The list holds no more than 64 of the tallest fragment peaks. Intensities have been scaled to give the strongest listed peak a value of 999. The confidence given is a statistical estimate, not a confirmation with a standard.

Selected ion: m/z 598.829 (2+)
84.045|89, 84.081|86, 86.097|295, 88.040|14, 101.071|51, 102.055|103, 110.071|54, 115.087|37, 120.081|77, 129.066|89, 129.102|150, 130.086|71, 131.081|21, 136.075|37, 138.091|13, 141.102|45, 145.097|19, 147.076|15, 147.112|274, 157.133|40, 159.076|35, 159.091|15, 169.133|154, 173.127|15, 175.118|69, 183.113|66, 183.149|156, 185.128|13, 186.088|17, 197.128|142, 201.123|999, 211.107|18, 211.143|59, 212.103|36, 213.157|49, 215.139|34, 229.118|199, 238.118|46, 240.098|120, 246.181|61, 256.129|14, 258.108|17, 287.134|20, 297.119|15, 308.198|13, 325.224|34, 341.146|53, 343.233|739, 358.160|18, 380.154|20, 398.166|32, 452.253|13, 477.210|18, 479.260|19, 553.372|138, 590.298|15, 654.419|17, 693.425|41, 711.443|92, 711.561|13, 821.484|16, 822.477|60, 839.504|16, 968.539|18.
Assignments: y1 at 147.112; y2 at 246.181; y3 at 343.233; y5 at 553.372; y6 at 654.419; y7 at 711.443; y8 at 839.504; y9 at 968.539; b2 at 229.118; b3 at 358.160; y1-H2O at 129.102; y1-NH3 at 130.086; y3-H2O at 325.224; y7-H2O at 693.425; y8-H2O at 821.484; y8-NH3 at 822.477; b2-H2O at 211.107; a1 at 88.040; a2 at 201.123; GT-CO internal at 131.081; GT internal at 159.076; PV-CO internal at 169.133; PI-CO internal at 183.149; QG internal at 186.088; PV internal at 197.128; PI internal at 211.143; GTP-H2O internal at 238.118; EQ-H2O internal at 240.098; GTP internal at 256.129; EQ internal at 258.108; QGT internal at 287.134; PIP internal at 308.198; immonium E-H2O at 84.045; immonium K-NH3 at 84.081; immonium L/I at 86.097; immonium Q at 101.071; immonium E at 102.055
Best candidate: DLEQGTPIPVK
Posterior probability: 0.99
Elemental formula: C53H89N13O18
Calculated monoisotopic mass: 1195.6449 Da
Share of listed intensity explained: 83%
Cleavages seen: 8 of 10
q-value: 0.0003
Observed mass: 1195.643 Da

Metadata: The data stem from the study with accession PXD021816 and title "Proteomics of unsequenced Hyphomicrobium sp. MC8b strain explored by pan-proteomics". The sample was sourced from Hyphomicrobium sp. MC8b. The sample: strain: MC8b; material: cells; medium: mineral minimal medium; time: exponential phase; genome: PRJEB40967. Digestion was done with trypsin. Tandem mass spectra were obtained on Q Exactive HF.